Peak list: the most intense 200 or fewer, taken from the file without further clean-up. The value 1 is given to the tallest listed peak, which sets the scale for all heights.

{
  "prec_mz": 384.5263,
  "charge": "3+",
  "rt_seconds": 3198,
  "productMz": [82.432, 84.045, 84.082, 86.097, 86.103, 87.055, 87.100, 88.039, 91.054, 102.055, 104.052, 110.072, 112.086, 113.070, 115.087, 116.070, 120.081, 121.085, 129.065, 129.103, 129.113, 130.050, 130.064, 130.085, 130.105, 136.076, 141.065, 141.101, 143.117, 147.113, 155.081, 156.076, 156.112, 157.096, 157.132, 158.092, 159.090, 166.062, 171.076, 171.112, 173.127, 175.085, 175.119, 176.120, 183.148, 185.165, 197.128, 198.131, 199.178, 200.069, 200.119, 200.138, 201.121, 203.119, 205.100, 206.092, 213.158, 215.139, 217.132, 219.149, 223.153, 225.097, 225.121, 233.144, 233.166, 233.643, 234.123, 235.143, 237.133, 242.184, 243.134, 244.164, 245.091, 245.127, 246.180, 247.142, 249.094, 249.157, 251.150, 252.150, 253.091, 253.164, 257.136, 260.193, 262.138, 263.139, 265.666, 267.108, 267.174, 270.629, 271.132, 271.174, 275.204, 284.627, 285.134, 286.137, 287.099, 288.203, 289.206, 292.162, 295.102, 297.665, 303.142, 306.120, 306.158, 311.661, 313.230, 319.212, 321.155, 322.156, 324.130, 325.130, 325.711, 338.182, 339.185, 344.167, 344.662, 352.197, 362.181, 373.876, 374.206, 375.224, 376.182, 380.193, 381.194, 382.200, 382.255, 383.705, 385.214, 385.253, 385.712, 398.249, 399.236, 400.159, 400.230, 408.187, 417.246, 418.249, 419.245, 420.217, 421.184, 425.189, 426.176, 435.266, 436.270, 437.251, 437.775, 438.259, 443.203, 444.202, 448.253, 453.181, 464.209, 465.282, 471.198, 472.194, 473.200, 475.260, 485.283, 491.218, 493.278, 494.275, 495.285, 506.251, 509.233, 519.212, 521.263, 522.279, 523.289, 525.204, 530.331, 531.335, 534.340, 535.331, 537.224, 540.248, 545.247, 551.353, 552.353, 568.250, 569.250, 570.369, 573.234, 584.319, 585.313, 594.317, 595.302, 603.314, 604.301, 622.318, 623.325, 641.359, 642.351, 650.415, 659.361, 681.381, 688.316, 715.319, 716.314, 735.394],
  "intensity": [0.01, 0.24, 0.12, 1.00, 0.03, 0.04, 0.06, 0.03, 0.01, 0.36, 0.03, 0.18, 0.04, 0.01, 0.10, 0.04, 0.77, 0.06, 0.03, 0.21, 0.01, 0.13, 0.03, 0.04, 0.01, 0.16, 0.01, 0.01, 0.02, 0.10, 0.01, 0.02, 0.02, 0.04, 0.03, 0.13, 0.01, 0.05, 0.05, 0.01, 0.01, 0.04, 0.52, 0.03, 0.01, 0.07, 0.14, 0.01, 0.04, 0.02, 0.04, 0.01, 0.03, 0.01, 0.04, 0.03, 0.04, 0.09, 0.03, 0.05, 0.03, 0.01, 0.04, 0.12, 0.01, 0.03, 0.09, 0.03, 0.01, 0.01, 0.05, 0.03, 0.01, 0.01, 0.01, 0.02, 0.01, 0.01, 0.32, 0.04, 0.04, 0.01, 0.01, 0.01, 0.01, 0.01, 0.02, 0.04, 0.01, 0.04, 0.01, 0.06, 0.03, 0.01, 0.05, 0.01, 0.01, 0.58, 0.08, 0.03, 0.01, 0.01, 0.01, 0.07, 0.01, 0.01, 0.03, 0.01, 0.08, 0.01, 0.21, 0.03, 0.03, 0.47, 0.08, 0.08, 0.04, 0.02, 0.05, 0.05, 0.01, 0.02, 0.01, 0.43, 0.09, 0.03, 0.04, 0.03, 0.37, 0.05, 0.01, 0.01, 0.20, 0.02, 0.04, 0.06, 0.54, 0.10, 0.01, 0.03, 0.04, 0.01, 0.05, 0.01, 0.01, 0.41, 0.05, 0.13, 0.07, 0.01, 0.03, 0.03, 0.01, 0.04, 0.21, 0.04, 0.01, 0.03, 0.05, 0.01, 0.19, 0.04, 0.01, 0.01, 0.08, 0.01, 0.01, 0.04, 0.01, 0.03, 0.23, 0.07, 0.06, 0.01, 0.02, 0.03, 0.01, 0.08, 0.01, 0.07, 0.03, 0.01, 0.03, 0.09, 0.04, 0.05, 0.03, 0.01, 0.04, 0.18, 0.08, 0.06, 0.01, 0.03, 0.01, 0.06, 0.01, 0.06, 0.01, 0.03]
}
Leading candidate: ADHFPFVYR (secure, 99%)
Modified residues: none
Chemical formula: C56H74N14O13
Calculated monoisotopic mass: 1150.5560 Da
Intensity explained: 28%
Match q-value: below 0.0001
Protein: NADH dehydrogenase [ubiquinone] 1 beta subcomplex subunit 7 (100114721, A0A7M6W5R8)
Protein's organism: Nasonia vitripennis
Stretches of unproven order: A1-H3
Peaks accounted for: [(88.039, "immonium D"), (110.072, "immonium H"), (112.086, "immonium R-NH3"), (120.081, "immonium F"), (121.085, "immonium F+i"), (129.113, "immonium R"), (136.076, "immonium Y"), (158.092, "y1-NH3"), (175.119, "y1"), (176.120, "y1+i"), (284.627, "b5²⁺"), (306.120, "b3-H2O"), (321.155, "y2-NH3"), (322.156, "y2-NH3+i"), (324.130, "b3"), (325.130, "b3+i"), (338.182, "y2"), (339.185, "y2+i"), (400.159, "internal DHF"), (437.251, "y3"), (438.259, "y3+i"), (443.203, "a4"), (471.198, "b4"), (568.250, "b5"), (569.250, "b5+i"), (584.319, "y4"), (715.319, "b6")]
Probable second peptide in the scan: LHELELELR [z=3] - b2 251.150, y2 288.203, b3 380.193, y3 417.246, b4 493.278, y4 530.331, b5 622.318

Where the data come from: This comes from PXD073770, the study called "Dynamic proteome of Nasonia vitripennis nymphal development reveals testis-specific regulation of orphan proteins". Biological source: Nasonia vitripennis. Digested with trypsin. Measured on Q Exactive HF.